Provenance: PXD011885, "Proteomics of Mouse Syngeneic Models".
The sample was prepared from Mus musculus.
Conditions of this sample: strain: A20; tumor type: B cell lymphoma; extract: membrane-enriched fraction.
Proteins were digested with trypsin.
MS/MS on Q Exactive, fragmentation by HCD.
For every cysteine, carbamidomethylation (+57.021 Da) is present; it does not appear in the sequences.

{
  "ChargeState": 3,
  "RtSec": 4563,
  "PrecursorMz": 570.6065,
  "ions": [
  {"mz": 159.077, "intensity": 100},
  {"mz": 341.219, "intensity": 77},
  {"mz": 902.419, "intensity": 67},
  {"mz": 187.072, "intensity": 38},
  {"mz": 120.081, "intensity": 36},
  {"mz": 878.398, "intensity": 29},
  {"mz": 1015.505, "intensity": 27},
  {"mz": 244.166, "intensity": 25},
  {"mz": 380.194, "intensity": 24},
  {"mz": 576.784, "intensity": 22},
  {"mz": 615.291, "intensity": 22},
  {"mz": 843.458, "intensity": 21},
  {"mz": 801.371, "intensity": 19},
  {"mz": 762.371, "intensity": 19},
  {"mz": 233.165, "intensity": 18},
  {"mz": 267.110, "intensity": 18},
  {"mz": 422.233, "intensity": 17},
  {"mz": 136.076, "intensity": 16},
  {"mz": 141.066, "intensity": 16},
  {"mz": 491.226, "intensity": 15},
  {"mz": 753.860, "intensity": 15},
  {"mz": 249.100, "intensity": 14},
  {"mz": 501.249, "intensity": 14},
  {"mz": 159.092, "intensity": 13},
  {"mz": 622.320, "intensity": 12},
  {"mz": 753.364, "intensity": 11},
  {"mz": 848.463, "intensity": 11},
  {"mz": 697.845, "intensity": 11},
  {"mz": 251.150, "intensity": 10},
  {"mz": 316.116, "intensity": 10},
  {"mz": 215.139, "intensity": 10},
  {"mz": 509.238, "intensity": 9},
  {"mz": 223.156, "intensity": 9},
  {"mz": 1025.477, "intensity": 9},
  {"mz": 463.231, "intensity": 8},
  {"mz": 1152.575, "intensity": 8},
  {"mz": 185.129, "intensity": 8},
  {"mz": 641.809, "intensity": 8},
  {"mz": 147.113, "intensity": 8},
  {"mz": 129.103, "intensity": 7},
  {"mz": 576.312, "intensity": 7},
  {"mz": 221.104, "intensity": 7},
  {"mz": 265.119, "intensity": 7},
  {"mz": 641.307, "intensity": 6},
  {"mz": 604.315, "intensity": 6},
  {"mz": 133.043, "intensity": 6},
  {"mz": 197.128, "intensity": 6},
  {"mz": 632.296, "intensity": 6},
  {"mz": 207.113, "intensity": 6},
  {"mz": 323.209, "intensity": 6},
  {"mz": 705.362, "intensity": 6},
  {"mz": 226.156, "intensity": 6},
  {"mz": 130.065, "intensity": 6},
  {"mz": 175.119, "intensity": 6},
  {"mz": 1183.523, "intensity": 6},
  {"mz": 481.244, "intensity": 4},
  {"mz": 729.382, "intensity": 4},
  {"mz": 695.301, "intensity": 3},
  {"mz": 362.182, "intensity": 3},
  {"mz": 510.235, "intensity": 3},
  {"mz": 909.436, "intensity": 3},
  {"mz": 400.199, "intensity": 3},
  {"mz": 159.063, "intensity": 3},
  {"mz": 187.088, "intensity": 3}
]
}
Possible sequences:
1) DAEIEHITWNCPPK: very strong
Mods: only the fixed ones | Formula: C75H112N20O24S | Theoretical neutral mass: 1708.7879 Da | Matched intensity: 70% | Bond coverage: 12 of 13 | Protein match: Ly9 (Ly9, Q4VBG4) | Location: 72-85
Interpreted peaks: y1-H2O 129.103; imm C(cam) 133.043; y1 147.113; a2 159.077; imm W 159.092; b2 187.072; int IT-H2O 197.128; int IT 215.139; int HI-CO 223.156; y2-H2O 226.156; y2 244.166; int EH-H2O 249.100; int HI 251.150; int EH 267.110; b3 316.116; y3-H2O 323.209; y3 341.219; int IEH-H2O 362.182; int IEH 380.194; int EHIT 481.244; y4 501.249; int EIEH 509.238; y9++ 576.784; y5 615.291; y10-H2O++ 632.296; y10++ 641.307; y10++ iso1 641.809; b6 695.301; y11++ 697.845; y12-H2O++ 753.364; y12-NH3++ 753.860; y12++ 762.371; y6 801.371; y7 902.419; b8 909.436; y8 1015.505; y9 1152.575